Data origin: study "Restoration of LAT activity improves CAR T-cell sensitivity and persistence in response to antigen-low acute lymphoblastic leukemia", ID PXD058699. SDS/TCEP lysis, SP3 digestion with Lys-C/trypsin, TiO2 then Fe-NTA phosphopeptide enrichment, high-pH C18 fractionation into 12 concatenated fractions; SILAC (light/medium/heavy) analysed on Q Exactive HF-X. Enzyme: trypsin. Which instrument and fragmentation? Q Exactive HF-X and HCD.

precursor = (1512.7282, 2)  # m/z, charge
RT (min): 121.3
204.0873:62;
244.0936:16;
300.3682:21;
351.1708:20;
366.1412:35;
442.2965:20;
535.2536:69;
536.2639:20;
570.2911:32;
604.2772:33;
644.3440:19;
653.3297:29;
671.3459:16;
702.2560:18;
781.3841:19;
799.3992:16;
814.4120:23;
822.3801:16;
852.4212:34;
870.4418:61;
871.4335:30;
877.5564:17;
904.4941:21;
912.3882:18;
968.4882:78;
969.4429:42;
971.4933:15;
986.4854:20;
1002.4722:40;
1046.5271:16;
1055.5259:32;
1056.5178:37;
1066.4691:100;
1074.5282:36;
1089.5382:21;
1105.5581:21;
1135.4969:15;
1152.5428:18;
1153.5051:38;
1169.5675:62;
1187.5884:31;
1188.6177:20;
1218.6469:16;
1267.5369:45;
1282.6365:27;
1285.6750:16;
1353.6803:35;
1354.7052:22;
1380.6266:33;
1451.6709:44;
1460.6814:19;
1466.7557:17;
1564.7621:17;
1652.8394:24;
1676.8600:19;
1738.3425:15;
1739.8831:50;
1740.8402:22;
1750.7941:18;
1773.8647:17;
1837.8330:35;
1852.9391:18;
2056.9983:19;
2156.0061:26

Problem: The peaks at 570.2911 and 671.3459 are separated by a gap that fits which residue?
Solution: The spacing comes out at 101.0548. That corresponds to threonine (T), residue mass 101.0477.

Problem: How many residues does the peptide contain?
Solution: Residue count: 31.

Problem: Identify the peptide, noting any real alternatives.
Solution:
  DAGVGGLTQAGFLSGELALNSPGPLS(+79.97)PSGM(+15.99)K	0.99

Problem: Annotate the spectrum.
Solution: 351.1708 [y3+]; 535.2536 [y5+]; 702.2560 [y6+]; 912.3882 [y8+]; 1066.4691 [y10+]; 1153.5051 [y11+]; 1267.5369 [y12+]; 1380.6266 [y13+]; 1451.6709 [y14+]; 1564.7621 [y15+]; 1750.7941 [y17+]; 1837.8330 [y18+]; 244.0936 [b3+]; 570.2911 [b7+]; 671.3459 [b8+]; 799.3992 [b9+]; 870.4418 [b10+]; 1074.5282 [b12+]; 1187.5884 [b13+]; 1460.6814 [b16+]; 604.2772 [y6-H3PO4+]; 814.4120 [y8-H3PO4+]; 871.4335 [y9-H3PO4+]; 968.4882 [y10-H3PO4+]; 1002.4722 [y10-CH4SO+]; 1055.5259 [y11-H3PO4+]; 1135.4969 [y11-H2O+]; 1169.5675 [y12-H3PO4+]; 1282.6365 [y13-H3PO4+]; 1353.6803 [y14-H3PO4+]; 1466.7557 [y15-H3PO4+]; 1652.8394 [y17-H3PO4+]; 1852.9391 [y19-H3PO4+]; 2056.9983 [y21-H3PO4+]; 653.3297 [b8-H2O+]; 781.3841 [b9-H2O+]; 852.4212 [b10-H2O+]; 1056.5178 [b12-H2O+]; 1739.8831 [b19-H2O+]; 1046.5271 [a12+]

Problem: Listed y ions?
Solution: y3, y5, y6, y8, y10, y11, y12, y13, y14, y15, y17 and y18.

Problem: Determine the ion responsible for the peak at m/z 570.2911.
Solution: At m/z 570.2911: b7+, corresponding to the first 7 residues (DAGVGGL), charge 1+.

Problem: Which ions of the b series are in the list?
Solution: b3, b7, b8, b9, b10, b12, b13 and b16.